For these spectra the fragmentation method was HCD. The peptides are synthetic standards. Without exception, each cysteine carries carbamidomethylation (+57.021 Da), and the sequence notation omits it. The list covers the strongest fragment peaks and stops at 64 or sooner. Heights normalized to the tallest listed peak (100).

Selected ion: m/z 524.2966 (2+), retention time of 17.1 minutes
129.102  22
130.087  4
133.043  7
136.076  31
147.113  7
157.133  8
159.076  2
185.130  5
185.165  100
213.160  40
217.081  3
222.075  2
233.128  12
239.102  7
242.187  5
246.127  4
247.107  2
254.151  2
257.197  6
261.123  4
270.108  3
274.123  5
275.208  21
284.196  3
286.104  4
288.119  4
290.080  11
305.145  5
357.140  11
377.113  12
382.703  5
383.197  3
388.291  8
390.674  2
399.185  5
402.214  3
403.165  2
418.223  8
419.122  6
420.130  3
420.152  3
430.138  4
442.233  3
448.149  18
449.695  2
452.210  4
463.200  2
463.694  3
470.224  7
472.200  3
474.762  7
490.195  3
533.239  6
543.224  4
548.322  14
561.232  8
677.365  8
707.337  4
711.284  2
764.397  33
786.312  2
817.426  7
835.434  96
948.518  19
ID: VLASECIKK
Match confidence: firm, 99%
Chemical formula: C45H82N12O14S; Calculated monoisotopic mass: 1046.5794 Da; Error: -0.7 ppm; Share of listed intensity explained: 76%; Bonds covered: 8 of 8; Observed mass: 1046.579 Da; Order taken from the database: none
Identified fragments:
  129.102 y1-H2O
  130.087 y1-NH3
  133.043 imm(C(cam))
  147.113 y1
  157.133 LA-CO internal
  159.076 AS internal
  185.130 LA internal
  185.165 a2
  213.160 b2
  217.081 SE internal
  242.187 IK internal
  246.127 CI-CO internal
  257.197 y2-H2O
  270.108 ASE-H2O internal
  274.123 CI internal
  275.208 y2
  284.196 b3
  288.119 ASE internal
  290.080 EC internal
  377.113 SEC internal
  382.703 y6^2
  388.291 y3
  402.214 CIK internal
  403.165 ECI internal
  418.223 y7^2
  448.149 ASEC internal
  474.762 y8^2
  490.195 SECI internal
  548.322 y4
  677.365 y5
  764.397 y6
  817.426 y7-H2O
  835.434 y7
  948.518 y8